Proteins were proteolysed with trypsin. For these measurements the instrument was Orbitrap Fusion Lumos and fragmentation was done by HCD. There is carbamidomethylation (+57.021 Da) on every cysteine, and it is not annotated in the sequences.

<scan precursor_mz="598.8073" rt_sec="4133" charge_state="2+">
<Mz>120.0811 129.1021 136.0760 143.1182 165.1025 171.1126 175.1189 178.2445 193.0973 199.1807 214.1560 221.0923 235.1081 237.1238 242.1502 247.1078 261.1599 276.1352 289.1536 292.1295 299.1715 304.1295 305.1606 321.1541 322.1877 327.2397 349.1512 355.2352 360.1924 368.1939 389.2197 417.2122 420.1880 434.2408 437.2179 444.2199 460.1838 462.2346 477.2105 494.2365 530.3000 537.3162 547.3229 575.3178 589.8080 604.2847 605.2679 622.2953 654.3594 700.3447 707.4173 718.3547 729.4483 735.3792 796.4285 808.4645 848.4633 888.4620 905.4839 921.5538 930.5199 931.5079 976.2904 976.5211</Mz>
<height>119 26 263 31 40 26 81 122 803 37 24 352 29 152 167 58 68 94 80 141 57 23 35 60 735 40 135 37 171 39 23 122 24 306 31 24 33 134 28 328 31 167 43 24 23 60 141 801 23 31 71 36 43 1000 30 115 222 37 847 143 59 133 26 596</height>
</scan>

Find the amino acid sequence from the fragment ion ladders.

The 2+ precursor at m/z 598.8073 corresponds to a neutral mass of 1195.600 Da.

The y ions, taken from the C-terminus, build up from water plus a proton (19.018):
y1 175.1189: +156.1011 = R
y2 322.1877: +147.0688 = F
y3 437.2179: +115.0302 = D
y4 494.2365: +57.0186 = G
y5 622.2953: +128.0588 = Q
y6 735.3792: +113.0839 = L/I
y7 848.4633: +113.0841 = L/I
y8 905.4839: +57.0206 = G
y9 976.5211: +71.0372 = A
Remaining mass between the last y ion and MH+: 220.09 = a gap, perhaps G + Y

From a start of one proton (1.007), the b ions read from the N-terminal end:
b2 221.0923: +220.0850 = a gap, perhaps G + Y
b3 292.1295: +71.0372 = A
b4 349.1512: +57.0217 = G
b5 462.2346: +113.0834 = L/I
b6 575.3178: +113.0832 = L/I

Combined: [220.0850]AGLLQGDFR. These steps give only the mass of each gap. L = Leu or Ile.

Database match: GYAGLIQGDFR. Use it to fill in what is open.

- GY: calculated 220.085, observed 220.0850
Total: 1195.599 Da calculated, 1195.600 Da from the precursor.

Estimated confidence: secure
Explained peaks:
mz,ion
120.0811,imm F
136.0760,imm Y
143.1182,int(GL-CO)
171.1126,int(GL)
175.1189,y_1+
193.0973,a_2+
214.1560,int(IQ-CO)
221.0923,b_2+
235.1081,int(YA)
242.1502,int(IQ)
292.1295,b_3+
299.1715,int(IQG)
305.1606,y_2-NH3+
321.1541,a_4+
322.1877,y_2+
349.1512,b_4+
355.2352,int(LIQ)
368.1939,y_6++
420.1880,y_3-NH3+
434.2408,a_5+
437.2179,y_3+
444.2199,b_5-H2O+
462.2346,b_5+
477.2105,y_4-NH3+
494.2365,y_4+
547.3229,a_6+
575.3178,b_6+
589.8080,precursor-H2O++
604.2847,y_5-H2O+
605.2679,y_5-NH3+
622.2953,y_5+
718.3547,y_6-NH3+
735.3792,y_6+
848.4633,y_7+
888.4620,y_8-NH3+
905.4839,y_8+
976.5211,y_9+
Probably mixed in: FQLTGIPPAPR (2+), giving b_2+ 276.1352, b_3+ 389.2197, y_5+ 537.3162, y_7+ 707.4173, y_8+ 808.4645, y_9+ 921.5538